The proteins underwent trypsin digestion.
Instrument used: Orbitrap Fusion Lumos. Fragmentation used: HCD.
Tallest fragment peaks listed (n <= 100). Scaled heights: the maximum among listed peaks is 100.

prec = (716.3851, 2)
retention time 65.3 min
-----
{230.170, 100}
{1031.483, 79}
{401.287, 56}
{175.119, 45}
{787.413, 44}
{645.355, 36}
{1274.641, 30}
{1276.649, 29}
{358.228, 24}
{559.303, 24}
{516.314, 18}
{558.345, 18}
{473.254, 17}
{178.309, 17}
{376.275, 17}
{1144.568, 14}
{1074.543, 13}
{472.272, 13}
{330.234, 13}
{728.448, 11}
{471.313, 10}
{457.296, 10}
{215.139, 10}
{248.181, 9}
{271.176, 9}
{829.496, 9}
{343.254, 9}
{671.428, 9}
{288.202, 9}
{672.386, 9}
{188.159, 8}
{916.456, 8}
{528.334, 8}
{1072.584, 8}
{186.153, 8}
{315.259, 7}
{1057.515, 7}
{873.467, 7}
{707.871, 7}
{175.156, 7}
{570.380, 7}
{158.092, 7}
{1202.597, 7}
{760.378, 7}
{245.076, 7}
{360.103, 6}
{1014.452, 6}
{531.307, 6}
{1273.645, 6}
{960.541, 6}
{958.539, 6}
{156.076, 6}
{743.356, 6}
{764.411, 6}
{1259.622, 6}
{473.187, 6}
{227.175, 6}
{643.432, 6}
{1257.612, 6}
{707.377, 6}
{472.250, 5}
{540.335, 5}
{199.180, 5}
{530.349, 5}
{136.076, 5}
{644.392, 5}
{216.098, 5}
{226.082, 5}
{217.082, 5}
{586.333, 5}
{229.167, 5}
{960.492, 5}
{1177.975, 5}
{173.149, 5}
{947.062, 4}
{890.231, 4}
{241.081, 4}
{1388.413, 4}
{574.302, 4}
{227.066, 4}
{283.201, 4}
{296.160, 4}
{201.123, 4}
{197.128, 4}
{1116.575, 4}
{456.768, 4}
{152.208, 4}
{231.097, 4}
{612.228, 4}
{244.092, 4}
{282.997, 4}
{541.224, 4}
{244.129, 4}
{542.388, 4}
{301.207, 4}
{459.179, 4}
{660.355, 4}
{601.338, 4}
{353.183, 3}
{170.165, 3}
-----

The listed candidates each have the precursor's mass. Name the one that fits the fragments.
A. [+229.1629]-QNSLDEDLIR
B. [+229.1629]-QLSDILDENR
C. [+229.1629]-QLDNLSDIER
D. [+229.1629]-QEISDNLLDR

Select A ([+229.1629]-QNSLDEDLIR). The b and y ion matches total 17 for A, 5 for B, 5 for C and 6 for D.

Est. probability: 0.99
What each peak is: y1 +R (175.12) | y2 +I (288.20) | y3 +L (401.29) | y4 +D (516.31) | y5 +E (645.36) | y6 +D (760.38) | y7 +L (873.47) | y8 +S (960.49) | y9 +N (1074.54) | b1 +[+229.1629]-Q (358.23) | b2 +N (472.27) | b3 +S (559.30) | b4 +L (672.39) | b5 +D (787.41) | b6 +E (916.46) | b7 +D (1031.48) | b8 +L (1144.57) | y1-NH3 (158.09) | y2-NH3 (271.18) | y6-NH3 (743.36) | y9-NH3 (1057.52) | b7-NH3 (1014.45) | a1 (330.23) | a3 (531.31) | a4 (644.39) | a8 (1116.58) | parent-H2O^2 (707.38) | parent-NH3^2 (707.87) | LI-CO internal (199.18) | SL internal (201.12) | DE-CO internal (217.08) | DE-H2O internal (227.07) | LI internal (227.18) | DE internal (245.08) | DED internal (360.10) | LDED internal (473.19) | whole tag (230.17)